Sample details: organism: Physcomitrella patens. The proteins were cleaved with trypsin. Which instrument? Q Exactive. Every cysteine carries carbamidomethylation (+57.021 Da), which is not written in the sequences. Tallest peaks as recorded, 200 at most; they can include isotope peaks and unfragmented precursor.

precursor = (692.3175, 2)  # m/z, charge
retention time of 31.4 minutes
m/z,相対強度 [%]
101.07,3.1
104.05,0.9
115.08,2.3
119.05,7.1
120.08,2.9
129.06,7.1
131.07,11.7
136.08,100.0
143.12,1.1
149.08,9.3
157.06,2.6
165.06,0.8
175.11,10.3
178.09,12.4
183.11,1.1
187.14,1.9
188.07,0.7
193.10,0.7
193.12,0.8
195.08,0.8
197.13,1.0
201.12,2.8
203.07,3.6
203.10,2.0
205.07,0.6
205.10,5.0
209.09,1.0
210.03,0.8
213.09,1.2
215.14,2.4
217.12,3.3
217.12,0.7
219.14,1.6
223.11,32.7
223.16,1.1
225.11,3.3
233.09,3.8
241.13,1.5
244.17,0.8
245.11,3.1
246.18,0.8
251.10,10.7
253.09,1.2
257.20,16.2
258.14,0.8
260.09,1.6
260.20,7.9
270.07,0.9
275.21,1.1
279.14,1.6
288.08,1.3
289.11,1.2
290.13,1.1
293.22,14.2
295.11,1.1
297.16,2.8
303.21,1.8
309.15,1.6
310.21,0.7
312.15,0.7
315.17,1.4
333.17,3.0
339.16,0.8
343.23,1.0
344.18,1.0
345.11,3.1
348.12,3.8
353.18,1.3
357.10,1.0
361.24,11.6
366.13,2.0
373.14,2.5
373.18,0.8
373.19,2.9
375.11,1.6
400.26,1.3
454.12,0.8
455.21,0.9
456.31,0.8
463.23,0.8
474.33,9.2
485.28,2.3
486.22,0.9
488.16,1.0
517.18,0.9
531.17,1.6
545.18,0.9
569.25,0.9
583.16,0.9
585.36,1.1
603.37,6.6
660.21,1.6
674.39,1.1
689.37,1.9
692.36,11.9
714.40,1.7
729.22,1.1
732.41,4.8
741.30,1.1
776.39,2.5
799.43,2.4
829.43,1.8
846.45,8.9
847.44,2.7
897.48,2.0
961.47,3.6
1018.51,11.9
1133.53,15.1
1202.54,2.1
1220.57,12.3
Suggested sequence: YSDGDNEELTLK
P(correct): 99%
Mods: none; Calculated monoisotopic mass: 1382.6202 Da; Matched intensity: 55%; Bond coverage: 9 of 11; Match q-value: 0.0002; Precursor neutral mass: 1382.620 Da; Order not fixed by the main ion series: G4-D5, L11-K12
Marked peaks:
136.08	Imm-Y
187.14	int. LT-CO
197.13	int. LT-H2O
215.14	int. LT
223.11	a2
233.09	b2-H2O
251.10	b2
260.09	int. SDG
260.20	y2
288.08	int. DGD
343.23	y3-H2O
344.18	int. ELT
348.12	b3-H2O
361.24	y3
366.13	b3
373.14	int. NEE
375.11	int. SDGD
456.31	y4-H2O
474.33	y4
486.22	int. NEEL
488.16	int. DNEE
585.36	y5-H2O
603.37	y5
714.40	y6-H2O
732.41	y6
829.43	y7-NH3
846.45	y7
1018.51	y9
1133.53	y10
1202.54	y11-H2O
1220.57	y11